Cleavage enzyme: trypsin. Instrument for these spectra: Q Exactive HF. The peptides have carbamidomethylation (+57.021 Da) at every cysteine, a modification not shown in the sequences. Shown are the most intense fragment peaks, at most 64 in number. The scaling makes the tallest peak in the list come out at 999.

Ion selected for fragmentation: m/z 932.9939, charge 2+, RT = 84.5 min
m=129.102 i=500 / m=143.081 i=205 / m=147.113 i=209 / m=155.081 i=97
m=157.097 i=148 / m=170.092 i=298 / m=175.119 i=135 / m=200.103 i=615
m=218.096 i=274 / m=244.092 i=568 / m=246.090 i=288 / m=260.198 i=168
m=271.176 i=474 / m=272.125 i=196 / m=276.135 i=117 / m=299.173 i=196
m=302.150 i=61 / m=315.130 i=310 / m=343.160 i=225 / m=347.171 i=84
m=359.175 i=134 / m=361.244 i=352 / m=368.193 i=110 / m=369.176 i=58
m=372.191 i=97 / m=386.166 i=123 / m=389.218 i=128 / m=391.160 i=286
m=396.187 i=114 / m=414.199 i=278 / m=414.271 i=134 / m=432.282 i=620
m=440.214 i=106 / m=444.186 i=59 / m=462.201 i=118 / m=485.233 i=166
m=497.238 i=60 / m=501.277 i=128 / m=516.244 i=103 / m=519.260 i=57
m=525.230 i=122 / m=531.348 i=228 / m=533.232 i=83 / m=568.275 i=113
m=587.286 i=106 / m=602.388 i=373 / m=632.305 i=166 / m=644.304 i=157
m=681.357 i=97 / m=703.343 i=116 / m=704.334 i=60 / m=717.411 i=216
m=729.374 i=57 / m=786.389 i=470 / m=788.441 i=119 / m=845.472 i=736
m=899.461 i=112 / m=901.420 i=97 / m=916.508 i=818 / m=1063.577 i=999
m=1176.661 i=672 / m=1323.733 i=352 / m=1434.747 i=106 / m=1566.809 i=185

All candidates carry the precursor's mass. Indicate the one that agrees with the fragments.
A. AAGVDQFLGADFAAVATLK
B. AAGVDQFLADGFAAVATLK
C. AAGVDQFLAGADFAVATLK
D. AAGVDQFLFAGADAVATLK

Final answer: D, AAGVDQFLFAGADAVATLK.

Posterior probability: 99%
Assignments:
y11: 1063.577
y10: 916.508
y9: 845.472
y12: 1176.661
y4: 432.282
b3: 200.103
int DQ: 244.092
y1-H2O: 129.102
a4: 271.176
y6: 602.388
y3: 361.244
y13: 1323.733
int AGAD: 315.130
int DQF: 391.160
b5: 414.199
y5: 531.348
int VDQ: 343.160
y7: 717.411
y1: 147.113
b2: 143.081
b4: 299.173
int GVD: 272.125
y15: 1566.809
y2: 260.198
int GV: 157.097
y4-H2O: 414.271
int QFL: 389.218
b6-NH3: 525.230
y8: 788.441
int QF: 276.135
b5-H2O: 396.187
y14-NH3: 1434.747
int FAGA: 347.171